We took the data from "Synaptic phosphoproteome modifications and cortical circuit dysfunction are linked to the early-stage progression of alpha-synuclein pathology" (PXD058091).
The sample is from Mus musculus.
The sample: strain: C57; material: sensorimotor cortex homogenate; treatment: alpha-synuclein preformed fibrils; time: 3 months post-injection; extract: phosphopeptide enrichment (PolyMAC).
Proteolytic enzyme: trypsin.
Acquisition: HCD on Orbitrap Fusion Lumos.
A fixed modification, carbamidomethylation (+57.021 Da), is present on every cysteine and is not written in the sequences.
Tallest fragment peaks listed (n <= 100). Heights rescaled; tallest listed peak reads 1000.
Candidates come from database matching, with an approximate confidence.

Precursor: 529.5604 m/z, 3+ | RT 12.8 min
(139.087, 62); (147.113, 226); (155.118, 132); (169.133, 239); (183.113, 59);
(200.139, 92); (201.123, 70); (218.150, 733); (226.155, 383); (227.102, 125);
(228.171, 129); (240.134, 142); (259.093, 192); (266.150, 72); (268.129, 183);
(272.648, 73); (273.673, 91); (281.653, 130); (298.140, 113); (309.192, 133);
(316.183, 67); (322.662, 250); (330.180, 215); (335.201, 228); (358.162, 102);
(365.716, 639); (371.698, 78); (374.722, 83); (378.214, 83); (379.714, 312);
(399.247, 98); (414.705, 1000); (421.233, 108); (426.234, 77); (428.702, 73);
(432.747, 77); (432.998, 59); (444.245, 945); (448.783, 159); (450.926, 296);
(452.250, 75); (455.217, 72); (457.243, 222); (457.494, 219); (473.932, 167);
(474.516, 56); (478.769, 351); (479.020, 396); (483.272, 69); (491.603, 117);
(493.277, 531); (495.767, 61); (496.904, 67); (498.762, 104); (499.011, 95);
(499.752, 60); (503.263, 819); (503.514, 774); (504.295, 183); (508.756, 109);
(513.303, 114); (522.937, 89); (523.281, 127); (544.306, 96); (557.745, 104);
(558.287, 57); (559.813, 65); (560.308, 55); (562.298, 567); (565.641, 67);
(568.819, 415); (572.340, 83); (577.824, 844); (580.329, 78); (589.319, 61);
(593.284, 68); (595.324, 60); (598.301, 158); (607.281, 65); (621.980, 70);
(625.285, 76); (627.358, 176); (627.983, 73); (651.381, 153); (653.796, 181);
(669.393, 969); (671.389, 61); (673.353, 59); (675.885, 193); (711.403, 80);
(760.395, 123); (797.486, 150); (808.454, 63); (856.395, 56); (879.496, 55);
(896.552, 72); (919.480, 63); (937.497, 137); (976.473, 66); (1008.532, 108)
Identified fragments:
147.113	y1
653.796	y13++
240.134	b3-H3PO4
760.395	y7
371.698	y7-H2O++
625.285	y12++
496.904	precursor-H3PO4+++
976.473	y9
183.113	b2-H3PO4
What it could be:
* S[Phospho]LGSGESESESRPGK: 0.90
PTMs: phosphorylation on S1; Molecular formula: C59H100N19O30P; Calculated mass: 1585.6621 Da; Error: -1.7 ppm; Protein: Regulator of G-protein signaling 14 (Rgs14, P97492); Residues: 289-303; Protein's organism: Mus musculus; Measured neutral mass: 1585.659 Da